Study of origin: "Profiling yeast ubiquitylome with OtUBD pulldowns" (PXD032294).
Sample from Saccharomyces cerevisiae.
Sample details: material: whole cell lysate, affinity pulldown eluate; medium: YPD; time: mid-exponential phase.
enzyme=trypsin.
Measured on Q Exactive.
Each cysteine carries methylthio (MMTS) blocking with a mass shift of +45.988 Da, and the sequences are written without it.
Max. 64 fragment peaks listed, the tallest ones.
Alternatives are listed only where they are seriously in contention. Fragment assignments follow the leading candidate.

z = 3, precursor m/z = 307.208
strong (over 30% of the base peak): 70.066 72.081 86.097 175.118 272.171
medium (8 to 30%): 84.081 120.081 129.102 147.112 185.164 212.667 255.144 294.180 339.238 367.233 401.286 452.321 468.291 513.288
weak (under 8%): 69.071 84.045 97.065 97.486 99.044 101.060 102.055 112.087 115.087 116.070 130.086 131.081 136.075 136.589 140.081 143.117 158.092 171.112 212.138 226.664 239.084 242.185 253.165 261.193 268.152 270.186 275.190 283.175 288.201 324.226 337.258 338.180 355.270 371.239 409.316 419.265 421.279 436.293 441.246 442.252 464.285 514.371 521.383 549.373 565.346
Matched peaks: y1 +R 175.118, y2 +P 272.171, y2++ 136.589, y3 +V 371.239, y4 +P 468.291, y5 +P 565.346, y5++ 283.175, b2 +LK 242.185, b3 +I 355.270, b4 +P 452.321, b4++ 226.664, b5 +P 549.373, b5++ 275.190, y1-NH3 158.092, y2-NH3 255.144, b3-H2O 337.258, internal PPV 294.180, internal KIP 339.238, internal KIPP 436.293, P immonium 70.066, V immonium 72.081, K-NH3 immonium 84.081, L/I immonium 86.097, R-NH3 immonium 112.087
Peptide candidates:
* LKIPPVPR, probability 0.99
PTMs: none; Calculated mass: 918.6015 Da; Intensity explained: 68%; Cleavages seen: 6 of 7; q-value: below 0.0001; Protein match: Uncharacterized protein YOL098C (YOL098C, Q12496); Precursor neutral mass: 918.602 Da